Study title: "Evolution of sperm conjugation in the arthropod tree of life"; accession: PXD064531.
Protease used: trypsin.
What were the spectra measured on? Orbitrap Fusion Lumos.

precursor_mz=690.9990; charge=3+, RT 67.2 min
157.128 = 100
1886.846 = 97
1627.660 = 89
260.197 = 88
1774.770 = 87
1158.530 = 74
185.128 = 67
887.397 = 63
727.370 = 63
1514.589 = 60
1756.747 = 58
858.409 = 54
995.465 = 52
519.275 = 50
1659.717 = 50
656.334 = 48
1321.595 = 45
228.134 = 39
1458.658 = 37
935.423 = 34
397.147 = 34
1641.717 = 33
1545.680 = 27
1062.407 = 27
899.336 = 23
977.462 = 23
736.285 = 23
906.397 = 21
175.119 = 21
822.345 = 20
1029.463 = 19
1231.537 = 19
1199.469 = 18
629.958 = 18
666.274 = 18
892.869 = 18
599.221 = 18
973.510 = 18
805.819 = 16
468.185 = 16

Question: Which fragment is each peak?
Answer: y2 +LK (260.197) | y5 +SGD (519.275) | y6 +H (656.334) | y7 +A (727.370) | y8 +M (858.409) | y9 +H (995.465) | y10 +Y (1158.530) | y11 +Y (1321.595) | y12 +H (1458.658) | y13 +S (1545.680) | y14 +N (1659.717) | y15²⁺ +N (887.397) | y16 +L (1886.846) | b2 +AL (185.128) | b16²⁺ (906.397) | y9-H2O (977.462) | y14-H2O (1641.717) | y15-NH3 (1756.747) | y16-NH3²⁺ (935.423) | int. LN (228.134) | int. HSGD (397.147)

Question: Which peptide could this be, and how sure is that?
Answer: ALLNNSHYYHMAHSGDLK
Confidence: 99%

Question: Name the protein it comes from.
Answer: dihydrolipoyl dehydrogenase (g.22764, A0A1B6H2C0, Cuerna arida), residues 103 to 120.

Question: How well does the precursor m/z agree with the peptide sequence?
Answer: Against the calculated m/z of 690.9987, the error is +0.5 ppm.

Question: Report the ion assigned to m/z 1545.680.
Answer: m/z 1545.680 is y13: the last 13 residues (SHYYHMAHSGDLK), charge 1+.

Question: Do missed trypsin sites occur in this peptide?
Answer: None.